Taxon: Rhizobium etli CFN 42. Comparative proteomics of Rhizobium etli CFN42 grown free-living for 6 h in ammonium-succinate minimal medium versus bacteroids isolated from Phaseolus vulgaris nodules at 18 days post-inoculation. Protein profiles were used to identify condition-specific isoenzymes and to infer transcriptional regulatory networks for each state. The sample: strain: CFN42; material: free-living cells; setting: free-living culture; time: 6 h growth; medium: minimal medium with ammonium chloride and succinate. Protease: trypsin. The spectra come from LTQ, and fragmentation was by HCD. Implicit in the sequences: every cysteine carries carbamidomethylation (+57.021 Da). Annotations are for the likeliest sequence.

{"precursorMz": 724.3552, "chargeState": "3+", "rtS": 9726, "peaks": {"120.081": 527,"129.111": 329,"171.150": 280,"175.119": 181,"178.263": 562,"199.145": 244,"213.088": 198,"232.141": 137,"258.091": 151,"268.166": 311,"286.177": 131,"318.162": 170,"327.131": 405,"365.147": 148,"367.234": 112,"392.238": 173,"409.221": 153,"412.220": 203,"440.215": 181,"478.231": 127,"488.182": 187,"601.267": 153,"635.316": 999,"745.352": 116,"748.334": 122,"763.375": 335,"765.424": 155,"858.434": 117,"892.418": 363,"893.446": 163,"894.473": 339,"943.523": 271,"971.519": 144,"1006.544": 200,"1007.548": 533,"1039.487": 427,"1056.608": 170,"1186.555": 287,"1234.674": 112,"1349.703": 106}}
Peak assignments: y5+ 635.316, imm F 120.081, y8+ 1039.487, y7+ 892.418, y6+ 763.375, b3-H2O+ 268.166, y9+ 1186.555, a2+ 171.150, b2+ 199.145, internal-PCTE 488.182, y1+ 175.119, y5++ 318.162, y3+ 409.221, internal-PCTEL 601.267, internal-PC 258.091, b3+ 286.177, internal-PCTELF 748.334, b4-H2O+ 367.234
Proposed sequence: VVSVPCTELFFEQPEAYR
Confidence in the match: very strong
PTMs: only the fixed ones | Mass error: +1.5 ppm | Bonds covered: 9 of 17 | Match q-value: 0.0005 | Species: Rhizobium etli | Stretches of unproven order: V4-L9, P14-E15, A16-Y17